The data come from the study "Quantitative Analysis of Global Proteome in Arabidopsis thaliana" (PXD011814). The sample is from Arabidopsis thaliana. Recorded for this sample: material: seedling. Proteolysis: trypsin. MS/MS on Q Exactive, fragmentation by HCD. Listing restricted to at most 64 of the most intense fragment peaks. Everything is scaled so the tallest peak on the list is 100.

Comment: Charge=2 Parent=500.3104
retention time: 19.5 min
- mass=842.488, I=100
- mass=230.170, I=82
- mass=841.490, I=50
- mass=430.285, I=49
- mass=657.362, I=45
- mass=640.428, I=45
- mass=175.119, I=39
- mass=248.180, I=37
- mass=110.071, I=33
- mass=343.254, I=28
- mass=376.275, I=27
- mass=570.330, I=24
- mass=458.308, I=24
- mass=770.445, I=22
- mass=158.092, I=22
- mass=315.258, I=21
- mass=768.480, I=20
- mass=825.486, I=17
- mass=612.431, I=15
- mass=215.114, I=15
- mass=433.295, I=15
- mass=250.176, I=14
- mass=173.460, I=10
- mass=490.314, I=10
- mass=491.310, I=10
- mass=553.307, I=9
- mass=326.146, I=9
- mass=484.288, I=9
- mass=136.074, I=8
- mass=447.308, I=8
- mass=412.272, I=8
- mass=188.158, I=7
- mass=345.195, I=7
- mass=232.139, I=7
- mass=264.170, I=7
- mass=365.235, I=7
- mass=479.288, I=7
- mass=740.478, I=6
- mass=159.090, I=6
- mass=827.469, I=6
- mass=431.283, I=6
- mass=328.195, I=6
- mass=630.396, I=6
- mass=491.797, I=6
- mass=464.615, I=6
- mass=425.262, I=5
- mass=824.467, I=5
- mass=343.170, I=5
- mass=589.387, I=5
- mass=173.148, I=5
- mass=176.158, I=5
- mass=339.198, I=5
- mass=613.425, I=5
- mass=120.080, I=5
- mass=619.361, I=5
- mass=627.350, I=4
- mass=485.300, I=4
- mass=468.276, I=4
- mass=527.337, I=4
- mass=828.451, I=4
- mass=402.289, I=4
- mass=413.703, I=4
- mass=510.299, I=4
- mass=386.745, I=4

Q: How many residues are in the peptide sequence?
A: Number of residues: 7.

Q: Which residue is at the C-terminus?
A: Residue: arginine (R).

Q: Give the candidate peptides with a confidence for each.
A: (+229.16)-LSPLQGR
Match probability: 99%

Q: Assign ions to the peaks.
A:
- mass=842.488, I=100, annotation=?
- mass=230.170, I=82, annotation=cleaved tag
- mass=841.490, I=50, annotation=?
- mass=430.285, I=49, annotation=b2
- mass=657.362, I=45, annotation=y6
- mass=640.428, I=45, annotation=b4
- mass=175.119, I=39, annotation=y1
- mass=248.180, I=37, annotation=?
- mass=110.071, I=33, annotation=?
- mass=343.254, I=28, annotation=b1
- mass=376.275, I=27, annotation=?
- mass=570.330, I=24, annotation=y5
- mass=458.308, I=24, annotation=?
- mass=770.445, I=22, annotation=?
- mass=158.092, I=22, annotation=y1-NH3
- mass=315.258, I=21, annotation=a1
- mass=768.480, I=20, annotation=b5
- mass=825.486, I=17, annotation=?
- mass=612.431, I=15, annotation=a4
- mass=215.114, I=15, annotation=y2-NH3
- mass=433.295, I=15, annotation=?
- mass=250.176, I=14, annotation=?
- mass=173.460, I=10, annotation=?
- mass=490.314, I=10, annotation=?
- mass=491.310, I=10, annotation=precursor-H2O++
- mass=553.307, I=9, annotation=y5-NH3
- mass=326.146, I=9, annotation=?
- mass=484.288, I=9, annotation=?
- mass=136.074, I=8, annotation=?
- mass=447.308, I=8, annotation=?
- mass=412.272, I=8, annotation=b2-H2O
- mass=188.158, I=7, annotation=?
- mass=345.195, I=7, annotation=?
- mass=232.139, I=7, annotation=y2
- mass=264.170, I=7, annotation=?
- mass=365.235, I=7, annotation=?
- mass=479.288, I=7, annotation=?
- mass=740.478, I=6, annotation=?
- mass=159.090, I=6, annotation=?
- mass=827.469, I=6, annotation=?
- mass=431.283, I=6, annotation=?
- mass=328.195, I=6, annotation=?
- mass=630.396, I=6, annotation=?
- mass=491.797, I=6, annotation=precursor-NH3++
- mass=464.615, I=6, annotation=?
- mass=425.262, I=5, annotation=?
- mass=824.467, I=5, annotation=?
- mass=343.170, I=5, annotation=y3-NH3
- mass=589.387, I=5, annotation=?
- mass=173.148, I=5, annotation=?
- mass=176.158, I=5, annotation=?
- mass=339.198, I=5, annotation=?
- mass=613.425, I=5, annotation=?
- mass=120.080, I=5, annotation=?
- mass=619.361, I=5, annotation=?
- mass=627.350, I=4, annotation=?
- mass=485.300, I=4, annotation=?
- mass=468.276, I=4, annotation=?
- mass=527.337, I=4, annotation=b3
- mass=828.451, I=4, annotation=?
- mass=402.289, I=4, annotation=a2
- mass=413.703, I=4, annotation=?
- mass=510.299, I=4, annotation=?
- mass=386.745, I=4, annotation=?